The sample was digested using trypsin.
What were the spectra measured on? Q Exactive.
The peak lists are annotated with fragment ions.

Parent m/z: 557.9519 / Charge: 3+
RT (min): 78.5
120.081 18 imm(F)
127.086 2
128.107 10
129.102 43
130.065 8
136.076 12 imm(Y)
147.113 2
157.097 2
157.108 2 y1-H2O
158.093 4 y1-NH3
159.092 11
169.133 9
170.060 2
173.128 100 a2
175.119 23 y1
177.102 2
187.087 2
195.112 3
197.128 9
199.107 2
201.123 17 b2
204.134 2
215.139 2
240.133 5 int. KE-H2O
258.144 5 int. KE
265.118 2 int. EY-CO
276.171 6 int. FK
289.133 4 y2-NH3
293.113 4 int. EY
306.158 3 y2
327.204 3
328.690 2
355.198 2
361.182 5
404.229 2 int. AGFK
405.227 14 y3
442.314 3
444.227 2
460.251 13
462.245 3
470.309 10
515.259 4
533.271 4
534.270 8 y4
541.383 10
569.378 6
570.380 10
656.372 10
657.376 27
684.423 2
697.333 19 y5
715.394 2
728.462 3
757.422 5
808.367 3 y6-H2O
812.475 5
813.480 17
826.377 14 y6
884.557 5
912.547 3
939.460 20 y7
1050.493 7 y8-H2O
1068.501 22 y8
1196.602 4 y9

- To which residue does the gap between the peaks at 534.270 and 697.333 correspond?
  Spacing 163.063 -> tyrosine (Y), residue mass 163.063.

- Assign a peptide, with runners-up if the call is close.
  - SIAGFKEIEYEVMR (prob. 98%)
Further peaks fit a co-eluting peptide: RLSLVWGVTPVVGER (3+), giving 361.182 [y3], 460.251 [y4], 470.309 [b4], 569.378 [b5], 656.372 [y6], 757.422 [y7], 812.475 [b7]